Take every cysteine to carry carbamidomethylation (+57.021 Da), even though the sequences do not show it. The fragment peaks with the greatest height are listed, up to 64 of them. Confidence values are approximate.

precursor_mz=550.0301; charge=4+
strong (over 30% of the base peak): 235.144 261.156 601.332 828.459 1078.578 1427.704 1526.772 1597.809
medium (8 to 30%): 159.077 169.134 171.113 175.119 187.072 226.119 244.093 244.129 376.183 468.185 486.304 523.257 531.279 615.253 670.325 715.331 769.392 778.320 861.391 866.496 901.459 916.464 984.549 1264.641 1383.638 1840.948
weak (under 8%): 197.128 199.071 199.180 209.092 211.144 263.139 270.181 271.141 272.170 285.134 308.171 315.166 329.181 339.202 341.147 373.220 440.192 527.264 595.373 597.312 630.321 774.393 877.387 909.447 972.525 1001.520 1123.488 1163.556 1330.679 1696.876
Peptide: DAGIGSVAVYADPDRDALHVR
Estimated confidence: 99%
Modified residues: none; Calculated mass: 2196.0923 Da; Precursor error: -0.5 ppm; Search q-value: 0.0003; Order not shown by the fragments: D1-A2, G5-S6, P13-D14, R15-D16, A17-V20
Peak assignments:
ion	m/z
a2	159.077
internal-GI	171.113
y1	175.119
b2	187.072
internal-GSV-H2O	226.119
internal-VY-CO	235.144
b3	244.093
internal-GSV	244.129
internal-VY	263.139
internal-VAV	270.181
internal-GIGS	315.166
y9-NH3++	531.279
y5	595.373
y10++	597.312
y7	866.496
y9	1078.578
y11	1264.641
y12	1427.704
y13	1526.772
y14	1597.809
y15	1696.876
y17	1840.948

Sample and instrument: The biological source of the sample is Streptomyces rimosus subsp. rimosus. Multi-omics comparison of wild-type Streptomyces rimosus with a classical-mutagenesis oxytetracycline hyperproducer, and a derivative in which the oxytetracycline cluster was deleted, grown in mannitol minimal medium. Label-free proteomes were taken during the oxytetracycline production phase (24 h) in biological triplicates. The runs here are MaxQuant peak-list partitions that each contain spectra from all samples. Sample details: material: cells. Protein cleavage by trypsin. Instrument: Q Exactive HF. Charge deconvolution was applied to those fragments whose charge was readable.